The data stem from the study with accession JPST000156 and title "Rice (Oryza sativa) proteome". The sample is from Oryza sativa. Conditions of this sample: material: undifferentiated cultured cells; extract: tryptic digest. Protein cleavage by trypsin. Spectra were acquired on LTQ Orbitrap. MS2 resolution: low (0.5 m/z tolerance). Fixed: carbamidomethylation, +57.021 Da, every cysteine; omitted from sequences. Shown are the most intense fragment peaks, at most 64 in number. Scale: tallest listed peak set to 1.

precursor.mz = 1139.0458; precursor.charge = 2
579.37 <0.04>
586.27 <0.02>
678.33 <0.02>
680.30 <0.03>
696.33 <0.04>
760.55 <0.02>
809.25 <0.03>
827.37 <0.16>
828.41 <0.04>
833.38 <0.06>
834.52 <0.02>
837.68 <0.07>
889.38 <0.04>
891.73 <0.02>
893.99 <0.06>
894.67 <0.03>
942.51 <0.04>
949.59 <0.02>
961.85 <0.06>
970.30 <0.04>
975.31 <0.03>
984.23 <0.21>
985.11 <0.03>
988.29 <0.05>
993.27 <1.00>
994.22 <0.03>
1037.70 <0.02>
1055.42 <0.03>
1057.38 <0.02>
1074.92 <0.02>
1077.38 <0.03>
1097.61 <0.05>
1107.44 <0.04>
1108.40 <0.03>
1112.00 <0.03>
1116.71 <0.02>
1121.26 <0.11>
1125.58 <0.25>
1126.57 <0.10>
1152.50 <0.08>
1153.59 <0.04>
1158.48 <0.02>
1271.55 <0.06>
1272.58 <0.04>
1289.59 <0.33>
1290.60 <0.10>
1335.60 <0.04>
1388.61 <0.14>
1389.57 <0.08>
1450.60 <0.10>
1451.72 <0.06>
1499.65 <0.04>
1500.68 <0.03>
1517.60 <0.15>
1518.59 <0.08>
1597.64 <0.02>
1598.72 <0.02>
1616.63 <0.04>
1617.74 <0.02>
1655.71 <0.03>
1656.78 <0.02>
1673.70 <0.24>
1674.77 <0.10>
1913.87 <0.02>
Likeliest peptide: YEPTIGVEVHPLDFTTNCGK [almost certain]
Modifications: only the fixed ones
Molecular formula: C101H153N25O33S
Monoisotopic mass: 2276.0783 Da
Precursor error: -0.6 ppm
Protein match: GTP-binding nuclear protein Ran-2 (RAN2, Q7GD79)
Species: Oryza sativa
Observed mass: 2276.077 Da
Order not fixed by the main ion series: Y1-E2, P3-T4, T16-N17, C18-K20
Marked peaks:
579.37 <0.04> y5+
586.27 <0.02> b5-H2O+
678.33 <0.02> ?
680.30 <0.03> y6+
696.33 <0.04> ?
760.55 <0.02> ?
809.25 <0.03> ?
827.37 <0.16> y7+
828.41 <0.04> y7+ iso1
833.38 <0.06> ?
834.52 <0.02> ?
837.68 <0.07> ?
889.38 <0.04> b8+
891.73 <0.02> ?
893.99 <0.06> y16++
894.67 <0.03> ?
942.51 <0.04> y8+
949.59 <0.02> ?
961.85 <0.06> ?
970.30 <0.04> b9-H2O+
975.31 <0.03> ?
984.23 <0.21> y18-H2O++
985.11 <0.03> ?
988.29 <0.05> b9+
993.27 <1.00> y18++
994.22 <0.03> ?
1037.70 <0.02> ?
1055.42 <0.03> y9+
1057.38 <0.02> ?
1074.92 <0.02> ?
1077.38 <0.03> ?
1097.61 <0.05> a10+
1107.44 <0.04> b10-H2O+
1108.40 <0.03> b10-H2O+ iso1
1112.00 <0.03> ?
1116.71 <0.02> ?
1121.26 <0.11> ?
1125.58 <0.25> b10+
1126.57 <0.10> b10+ iso1
1152.50 <0.08> y10+
1153.59 <0.04> y10+ iso1
1158.48 <0.02> ?
1271.55 <0.06> y11-H2O+
1272.58 <0.04> ?
1289.59 <0.33> y11+
1290.60 <0.10> y11+ iso1
1335.60 <0.04> b12+
1388.61 <0.14> y12+
1389.57 <0.08> y12+ iso1
1450.60 <0.10> b13+
1451.72 <0.06> b13+ iso1
1499.65 <0.04> y13-H2O+
1500.68 <0.03> ?
1517.60 <0.15> y13+
1518.59 <0.08> y13+ iso1
1597.64 <0.02> b14+
1598.72 <0.02> ?
1616.63 <0.04> y14+
1617.74 <0.02> y14+ iso1
1655.71 <0.03> y15-H2O+
1656.78 <0.02> ?
1673.70 <0.24> y15+
1674.77 <0.10> y15+ iso1
1913.87 <0.02> b17+